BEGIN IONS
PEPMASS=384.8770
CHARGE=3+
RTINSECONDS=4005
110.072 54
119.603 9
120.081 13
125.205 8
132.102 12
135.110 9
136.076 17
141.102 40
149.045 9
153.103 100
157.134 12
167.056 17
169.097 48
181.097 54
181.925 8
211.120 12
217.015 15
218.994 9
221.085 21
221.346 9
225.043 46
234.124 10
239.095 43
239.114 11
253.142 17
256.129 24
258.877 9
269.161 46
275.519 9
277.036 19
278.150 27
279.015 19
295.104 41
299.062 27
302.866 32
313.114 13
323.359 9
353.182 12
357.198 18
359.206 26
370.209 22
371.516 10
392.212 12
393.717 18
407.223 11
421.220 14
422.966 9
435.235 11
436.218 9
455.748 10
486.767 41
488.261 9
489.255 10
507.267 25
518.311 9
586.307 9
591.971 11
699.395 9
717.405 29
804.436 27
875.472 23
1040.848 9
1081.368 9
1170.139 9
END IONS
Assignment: T(-h2o)PPASPLHTHI
How sure: 90%
Calculated mass: 1151.6087 Da
Explained intensity: 57%
Bonds covered: 9 of 10
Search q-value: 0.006
Taxon: Homo sapiens
Measured neutral mass: 1151.609 Da
Residues the ladder does not order: P6-L7
Identified fragments:
110.07: H immonium
132.10: y1
141.10: internal-PA-CO
153.10: a2
169.10: internal-PA
181.10: b2
211.12: internal-HT-CO
239.11: internal-HT
256.13: internal-PAS
269.16: y2
278.15: b3
353.18: internal-PPAS
357.20: y10+++
359.21: y6++
370.21: y3
392.21: b8++
393.72: y7-H2O++
435.24: internal-SPLH
436.22: b5
486.77: y9++
489.26: y4-H2O
507.27: y4
586.31: internal-PLHTH
699.40: y6-H2O
717.41: y6
804.44: y7
875.47: y8

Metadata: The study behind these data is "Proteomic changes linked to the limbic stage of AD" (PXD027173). Source species: Homo sapiens. Conditions of this sample: material: brain tissue, entorhinal cortex; clinical group: Alzheimer's disease (Braak stage III-IV); extract: Fe(III)-IMAC phosphopeptide enrichment. The peptides come from proteins digested with trypsin. Instrument: Q Exactive HF, HCD.